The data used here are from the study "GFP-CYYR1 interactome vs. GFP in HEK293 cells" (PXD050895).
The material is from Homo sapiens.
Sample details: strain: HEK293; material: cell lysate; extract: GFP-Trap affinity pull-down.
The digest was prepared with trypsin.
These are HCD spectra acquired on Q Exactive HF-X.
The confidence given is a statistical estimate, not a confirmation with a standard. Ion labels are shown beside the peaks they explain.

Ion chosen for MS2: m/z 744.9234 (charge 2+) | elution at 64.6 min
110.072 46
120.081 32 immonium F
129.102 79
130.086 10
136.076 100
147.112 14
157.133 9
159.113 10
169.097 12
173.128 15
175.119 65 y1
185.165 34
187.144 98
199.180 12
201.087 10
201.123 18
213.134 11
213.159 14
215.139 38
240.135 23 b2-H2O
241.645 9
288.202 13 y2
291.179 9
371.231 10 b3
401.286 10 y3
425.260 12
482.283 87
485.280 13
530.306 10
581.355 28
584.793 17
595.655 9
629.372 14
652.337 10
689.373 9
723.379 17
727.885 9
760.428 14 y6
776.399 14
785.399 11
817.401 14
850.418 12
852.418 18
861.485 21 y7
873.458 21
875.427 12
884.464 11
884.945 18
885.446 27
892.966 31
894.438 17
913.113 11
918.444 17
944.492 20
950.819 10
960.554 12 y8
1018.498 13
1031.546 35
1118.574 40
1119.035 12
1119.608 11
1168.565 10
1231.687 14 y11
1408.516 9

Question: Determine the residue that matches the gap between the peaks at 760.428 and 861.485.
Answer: The residue matching the gap of 101.057 is threonine (T), residue mass 101.048.

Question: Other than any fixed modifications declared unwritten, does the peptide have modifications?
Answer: The answer is no.

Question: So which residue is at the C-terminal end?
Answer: Arginine (R).

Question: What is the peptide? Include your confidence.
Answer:
  KELSAVTFPDIIR, 0.99